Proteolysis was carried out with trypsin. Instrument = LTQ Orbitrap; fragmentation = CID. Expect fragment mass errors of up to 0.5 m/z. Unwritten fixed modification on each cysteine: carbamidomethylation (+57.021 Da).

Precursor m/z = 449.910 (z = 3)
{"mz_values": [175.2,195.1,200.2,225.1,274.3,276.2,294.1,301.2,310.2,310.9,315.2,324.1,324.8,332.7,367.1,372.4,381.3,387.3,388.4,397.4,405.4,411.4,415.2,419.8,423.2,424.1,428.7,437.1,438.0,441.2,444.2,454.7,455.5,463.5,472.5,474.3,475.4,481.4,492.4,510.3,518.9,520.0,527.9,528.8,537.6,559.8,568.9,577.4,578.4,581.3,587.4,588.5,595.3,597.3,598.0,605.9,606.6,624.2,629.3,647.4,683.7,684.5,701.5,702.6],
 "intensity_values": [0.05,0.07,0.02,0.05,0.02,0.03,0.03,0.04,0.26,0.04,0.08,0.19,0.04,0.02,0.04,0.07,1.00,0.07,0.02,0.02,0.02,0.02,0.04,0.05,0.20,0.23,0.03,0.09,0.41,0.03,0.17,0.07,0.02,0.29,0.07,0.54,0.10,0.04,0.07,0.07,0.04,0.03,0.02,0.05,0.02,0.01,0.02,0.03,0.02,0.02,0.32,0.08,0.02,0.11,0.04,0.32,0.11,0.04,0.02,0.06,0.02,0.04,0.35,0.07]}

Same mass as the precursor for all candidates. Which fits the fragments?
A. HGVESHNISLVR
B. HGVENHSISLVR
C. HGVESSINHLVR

A
Matched b and y ions stand at 21 for A, 16 for B and 16 for C.

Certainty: confident, 99%
Marked peaks: b7²⁺ = 381.3; y4 = 474.3; b8²⁺ = 438.0; y6 = 701.5; y11²⁺ = 605.9; y5 = 587.4; y8²⁺ = 463.5; b4 = 423.2; b6²⁺ = 324.1; p-H2O³⁺ = 444.2; y11-NH3²⁺ or y11-H2O²⁺ = 597.3; y4 iso1 = 475.4; b6-H2O²⁺ or b9-H2O³⁺ = 315.2; y5 iso1 = 588.5; b5 = 510.3; y6 iso1 = 702.6; b2 = 195.1; y3 = 387.3; b6 = 647.4; y1 = 175.2; b3-H2O = 276.2; y10²⁺ = 577.4; b3 = 294.1; y3 iso1 = 388.4; y9²⁺ = 527.9; y2 = 274.3